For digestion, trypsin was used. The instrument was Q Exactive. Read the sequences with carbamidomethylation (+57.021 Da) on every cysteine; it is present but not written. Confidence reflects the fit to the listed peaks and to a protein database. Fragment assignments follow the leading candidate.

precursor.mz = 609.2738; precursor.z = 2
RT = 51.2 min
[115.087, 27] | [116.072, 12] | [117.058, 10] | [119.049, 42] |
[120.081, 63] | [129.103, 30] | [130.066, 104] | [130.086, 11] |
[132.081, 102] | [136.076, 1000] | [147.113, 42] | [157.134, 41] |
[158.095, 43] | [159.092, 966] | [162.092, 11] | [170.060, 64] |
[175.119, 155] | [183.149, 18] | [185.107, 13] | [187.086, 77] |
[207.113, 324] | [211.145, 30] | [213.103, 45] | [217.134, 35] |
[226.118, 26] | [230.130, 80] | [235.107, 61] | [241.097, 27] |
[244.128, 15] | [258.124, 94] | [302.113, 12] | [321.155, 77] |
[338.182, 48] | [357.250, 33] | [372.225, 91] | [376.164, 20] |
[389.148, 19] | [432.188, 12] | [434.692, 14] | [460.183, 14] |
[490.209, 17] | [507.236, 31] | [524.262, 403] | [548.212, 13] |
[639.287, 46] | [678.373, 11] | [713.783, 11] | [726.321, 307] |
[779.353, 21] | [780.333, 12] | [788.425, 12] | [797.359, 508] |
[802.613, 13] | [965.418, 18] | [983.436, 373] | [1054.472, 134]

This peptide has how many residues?
9 residues.

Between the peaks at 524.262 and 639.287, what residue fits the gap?
They sit 115.025 apart, and that matches aspartate (D) (residue mass 115.027).

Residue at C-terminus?
Arginine [R].

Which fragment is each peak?
y1 +R	175.119
y2 +Y	338.182
y3 +W	524.262
y4 +D	639.287
y5 +S	726.321
y6 +A	797.359
y7 +W	983.436
y8 +A	1054.472
b2 +YA	235.107
y1-17	158.095
y2-17	321.155
y3-17	507.236
y6-18	779.353
y6-17	780.333
y7-18	965.418
a2	207.113
internal AW-28	230.130
internal AW	258.124
internal DW	302.113
internal SDW	389.148
internal WASD	460.183
imm Y	136.076
imm W	159.092

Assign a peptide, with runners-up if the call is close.
YAWASDWYR
Probability correct: 99%

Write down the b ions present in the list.
b2.

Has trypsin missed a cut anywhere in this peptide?
No.

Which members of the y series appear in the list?
y1, y2, y3, y4, y5, y6, y7 and y8.